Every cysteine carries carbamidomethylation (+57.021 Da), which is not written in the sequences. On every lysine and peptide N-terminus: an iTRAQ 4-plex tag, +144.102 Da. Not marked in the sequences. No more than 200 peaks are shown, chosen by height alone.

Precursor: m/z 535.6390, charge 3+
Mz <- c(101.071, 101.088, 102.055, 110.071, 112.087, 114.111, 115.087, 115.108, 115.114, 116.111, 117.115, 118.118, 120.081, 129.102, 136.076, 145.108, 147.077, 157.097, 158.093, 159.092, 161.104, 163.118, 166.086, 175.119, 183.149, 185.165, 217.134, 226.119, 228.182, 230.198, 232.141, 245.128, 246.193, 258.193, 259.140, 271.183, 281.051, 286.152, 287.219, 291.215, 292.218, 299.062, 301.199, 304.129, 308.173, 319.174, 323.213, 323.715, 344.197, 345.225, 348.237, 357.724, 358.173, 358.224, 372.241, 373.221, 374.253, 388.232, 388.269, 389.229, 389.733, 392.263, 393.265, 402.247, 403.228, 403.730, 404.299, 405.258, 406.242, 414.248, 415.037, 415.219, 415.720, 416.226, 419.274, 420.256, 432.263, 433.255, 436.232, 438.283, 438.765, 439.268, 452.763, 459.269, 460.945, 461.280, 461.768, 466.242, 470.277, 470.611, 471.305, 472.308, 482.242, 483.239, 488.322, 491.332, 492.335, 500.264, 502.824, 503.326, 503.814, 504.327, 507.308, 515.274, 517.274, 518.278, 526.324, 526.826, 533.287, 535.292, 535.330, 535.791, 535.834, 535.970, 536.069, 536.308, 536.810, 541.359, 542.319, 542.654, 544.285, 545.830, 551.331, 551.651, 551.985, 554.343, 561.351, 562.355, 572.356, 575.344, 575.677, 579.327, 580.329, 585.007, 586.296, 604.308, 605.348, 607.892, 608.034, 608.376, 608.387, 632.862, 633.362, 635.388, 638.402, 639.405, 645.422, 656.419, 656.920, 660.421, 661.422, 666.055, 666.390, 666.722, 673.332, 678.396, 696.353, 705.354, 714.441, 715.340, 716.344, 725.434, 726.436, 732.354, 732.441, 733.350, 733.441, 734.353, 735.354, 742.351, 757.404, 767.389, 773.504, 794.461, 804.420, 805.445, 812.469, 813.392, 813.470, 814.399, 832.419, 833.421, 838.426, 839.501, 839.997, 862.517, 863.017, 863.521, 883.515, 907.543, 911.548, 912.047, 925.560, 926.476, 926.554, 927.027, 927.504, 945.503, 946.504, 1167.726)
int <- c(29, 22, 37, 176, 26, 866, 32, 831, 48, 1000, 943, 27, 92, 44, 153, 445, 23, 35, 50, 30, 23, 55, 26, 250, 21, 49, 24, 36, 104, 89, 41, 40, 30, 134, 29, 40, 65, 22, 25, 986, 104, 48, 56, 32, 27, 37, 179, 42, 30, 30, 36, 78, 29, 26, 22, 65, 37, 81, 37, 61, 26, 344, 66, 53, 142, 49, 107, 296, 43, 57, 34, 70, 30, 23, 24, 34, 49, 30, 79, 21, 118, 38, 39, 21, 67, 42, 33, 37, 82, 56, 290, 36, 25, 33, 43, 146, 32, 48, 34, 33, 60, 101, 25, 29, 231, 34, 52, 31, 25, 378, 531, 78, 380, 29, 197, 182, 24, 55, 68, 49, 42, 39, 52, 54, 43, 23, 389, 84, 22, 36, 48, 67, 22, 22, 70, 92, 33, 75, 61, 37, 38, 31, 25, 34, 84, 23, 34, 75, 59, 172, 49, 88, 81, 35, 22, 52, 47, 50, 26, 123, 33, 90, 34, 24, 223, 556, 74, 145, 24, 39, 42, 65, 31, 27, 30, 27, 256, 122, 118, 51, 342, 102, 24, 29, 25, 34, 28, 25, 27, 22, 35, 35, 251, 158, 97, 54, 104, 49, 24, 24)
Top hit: IDSGSEVIVGVNK
ID confidence: firm
Close rivals: none
Modifications: only the fixed ones
Calculated monoisotopic mass: 1603.9025 Da
Protein: Methylmalonyl-CoA mutase, mitochondrial (Mmut, P16332)
Neutral mass: 1603.895 Da
Residues the ladder does not order: S3-G4
Peak labels:
102.06  imm. E
114.11  tag reporter
115.11  tag reporter
115.11  tag reporter
116.11  tag reporter
117.12  tag reporter
118.12  tag reporter M+1
145.11  cleaved tag
230.20  a_1
258.19  b_1
291.22  y_1
292.22  y_1 M+1
345.23  a_2
373.22  b_2
388.23  y_2-NH3
405.26  y_2
432.26  a_3
504.33  y_3
517.27  b_4
518.28  b_4 M+1
561.35  y_4
562.36  y_4 M+1
586.30  b_5-H2O
604.31  b_5
660.42  y_5
661.42  y_5 M+1
705.35  a_6
715.34  b_6-H2O
716.34  b_6-H2O M+1
733.35  b_6
734.35  b_6 M+1
735.35  b_6 M+2
773.50  y_6
804.42  a_7
832.42  b_7
833.42  b_7 M+1
945.50  b_8
946.50  b_8 M+1

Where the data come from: Source organism: Mus musculus. Experimental condition: material: sperm; itraq mix: Cmtm4 knockout and wild type. Peptides were generated by digestion with trypsin. Instrument for these spectra: Q Exactive.